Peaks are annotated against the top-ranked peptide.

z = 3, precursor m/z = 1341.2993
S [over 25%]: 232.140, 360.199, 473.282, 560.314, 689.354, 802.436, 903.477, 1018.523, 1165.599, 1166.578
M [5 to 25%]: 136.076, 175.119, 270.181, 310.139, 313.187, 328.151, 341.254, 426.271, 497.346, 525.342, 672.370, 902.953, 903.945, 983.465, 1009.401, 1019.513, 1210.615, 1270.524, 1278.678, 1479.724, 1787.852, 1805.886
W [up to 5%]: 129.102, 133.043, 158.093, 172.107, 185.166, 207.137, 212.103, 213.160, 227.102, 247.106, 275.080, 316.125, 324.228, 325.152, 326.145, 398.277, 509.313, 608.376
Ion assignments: y1 = 175.119; y2 = 232.140; y3 = 360.199; y4 = 473.282; y5 = 560.314; y6 = 689.354; y7 = 802.436; y8 = 903.477; y9 = 1018.523; y10 = 1165.599; y11 = 1278.678; y13 = 1479.724; y16(2+) = 902.953; b2 = 213.160; b3 = 270.181; b5 = 426.271; b6 = 525.342; y1-17 = 158.093; y16-17 = 1787.852; b7-18 = 608.376; a2 = 185.166; a5 = 398.277; a6 = 497.346; internal-PN = 212.103; internal-PE = 227.102; internal-NC[Carbamidomethyl] = 275.080; internal-PET-18 = 310.139; internal-GVGV = 313.187; internal-NNS = 316.125; internal-PNN = 326.145; internal-PET = 328.151; imm C(cam) = 133.043; imm Y = 136.076
Assignment: VLGVGVTYQEYPETMLYNC[Carbamidomethyl]PNNSNLFDTIESLQGR
Assignment confidence: confident, 99%
Alternative assignments: n/a
Calculated mass: 4020.8874 Da
Precursor mass error: -2.8 ppm
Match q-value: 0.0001
Protein: Rhoptry-associated protein 1 (PF3D7_1410400, Q8ILZ1)
Position in protein: 335-369
Measured neutral mass: 4020.876 Da

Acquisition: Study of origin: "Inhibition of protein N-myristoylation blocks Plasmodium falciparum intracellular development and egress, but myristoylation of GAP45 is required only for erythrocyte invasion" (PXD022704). Material from Plasmodium falciparum 3D7 was analysed. Conditions of this sample: strain: 3D7; material: schizont-stage parasites (saponin-lysed infected erythrocytes); treatment: vehicle (DMSO); time: 11 hours labelling, 34 to 45 hours post-invasion; medium: RPMI 1640 with Albumax II; extract: YnMyr-labelled proteins, neutravidin enriched. Digest: trypsin. Instrument of acquisition: Q Exactive.